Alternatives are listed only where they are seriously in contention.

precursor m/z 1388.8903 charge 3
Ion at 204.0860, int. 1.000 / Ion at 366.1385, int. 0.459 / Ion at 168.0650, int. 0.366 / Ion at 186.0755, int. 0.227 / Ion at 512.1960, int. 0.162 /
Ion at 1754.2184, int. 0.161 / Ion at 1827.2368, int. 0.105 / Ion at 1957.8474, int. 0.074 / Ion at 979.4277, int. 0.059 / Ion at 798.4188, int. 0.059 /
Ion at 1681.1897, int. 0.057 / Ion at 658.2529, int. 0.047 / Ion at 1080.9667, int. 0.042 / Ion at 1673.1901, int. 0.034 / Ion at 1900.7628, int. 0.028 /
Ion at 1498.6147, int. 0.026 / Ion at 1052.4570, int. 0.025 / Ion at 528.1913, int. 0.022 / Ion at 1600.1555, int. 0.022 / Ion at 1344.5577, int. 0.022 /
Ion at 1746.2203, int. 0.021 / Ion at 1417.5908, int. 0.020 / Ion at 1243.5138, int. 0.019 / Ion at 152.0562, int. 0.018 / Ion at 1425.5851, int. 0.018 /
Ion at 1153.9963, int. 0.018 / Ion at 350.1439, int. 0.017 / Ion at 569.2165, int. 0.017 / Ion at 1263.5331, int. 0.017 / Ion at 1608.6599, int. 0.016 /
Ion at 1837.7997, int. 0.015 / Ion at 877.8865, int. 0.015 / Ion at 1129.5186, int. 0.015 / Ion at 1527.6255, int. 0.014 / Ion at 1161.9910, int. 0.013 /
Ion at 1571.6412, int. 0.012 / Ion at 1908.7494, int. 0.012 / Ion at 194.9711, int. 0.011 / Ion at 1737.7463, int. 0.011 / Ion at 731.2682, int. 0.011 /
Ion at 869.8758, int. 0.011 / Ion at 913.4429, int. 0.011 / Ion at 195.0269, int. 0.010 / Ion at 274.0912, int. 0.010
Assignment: GYYNQSEDGSHTLQR plus an N-glycan near 2409 Da; its composition is open, taking the precursor as the M+1 isotope peak (90%)
Observed mass: 4163.649 Da
Annotation:
204.0860  ox HexNAc
366.1385  ox HexHexNAc
168.0650  ox HexNAc-2H2O
186.0755  ox HexNAc-H2O
512.1960  ox HexHexNAcFuc
1957.8474  Y1
979.4277  Y1^2
798.4188  y7
1080.9667  Y2^2
1052.4570  Y1+Fuc^2
528.1913  ox Hex2HexNAc
1153.9963  Y2+Fuc^2
877.8865  Y0^2
1129.5186  y10
1161.9910  Y3^2
913.4429  y8
274.0912  ox NeuAc-H2O

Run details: Digest: trypsin. Fragmentation = HCD.